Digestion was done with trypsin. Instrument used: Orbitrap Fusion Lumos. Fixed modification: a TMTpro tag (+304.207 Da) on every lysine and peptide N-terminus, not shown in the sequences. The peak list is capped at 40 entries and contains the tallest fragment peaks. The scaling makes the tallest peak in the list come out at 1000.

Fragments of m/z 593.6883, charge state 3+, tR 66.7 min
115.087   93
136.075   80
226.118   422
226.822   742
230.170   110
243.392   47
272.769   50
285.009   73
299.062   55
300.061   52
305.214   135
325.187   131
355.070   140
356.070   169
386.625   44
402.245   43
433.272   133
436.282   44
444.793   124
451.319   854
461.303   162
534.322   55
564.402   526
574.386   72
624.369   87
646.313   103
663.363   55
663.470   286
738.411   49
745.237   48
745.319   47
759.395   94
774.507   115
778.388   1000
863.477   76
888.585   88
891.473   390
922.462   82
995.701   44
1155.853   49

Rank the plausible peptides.
QTEDIPQVLK - very high

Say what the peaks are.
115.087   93 unassigned
136.075   80 unassigned
226.118   422 internal PQ
226.822   742 unassigned
230.170   110 unassigned
243.392   47 unassigned
272.769   50 unassigned
285.009   73 unassigned
299.062   55 unassigned
300.061   52 unassigned
305.214   135 intact tag
325.187   131 internal PQV
355.070   140 unassigned
356.070   169 unassigned
386.625   44 unassigned
402.245   43 unassigned
433.272   133 b1
436.282   44 y5-NH3^2
444.793   124 y5^2
451.319   854 y1
461.303   162 unassigned
534.322   55 b2
564.402   526 y2
574.386   72 unassigned
624.369   87 unassigned
646.313   103 unassigned
663.363   55 b3
663.470   286 y3
738.411   49 unassigned
745.237   48 unassigned
745.319   47 unassigned
759.395   94 unassigned
774.507   115 y4-NH3
778.388   1000 b4
863.477   76 a5
888.585   88 y5
891.473   390 b5
922.462   82 unassigned
995.701   44 unassigned
1155.853   49 unassigned

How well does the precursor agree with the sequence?
The error is -0.2 ppm relative to the theoretical m/z of 593.6884.

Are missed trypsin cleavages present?
Missed cleavages: none.

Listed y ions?
y1, y2, y3 and y5.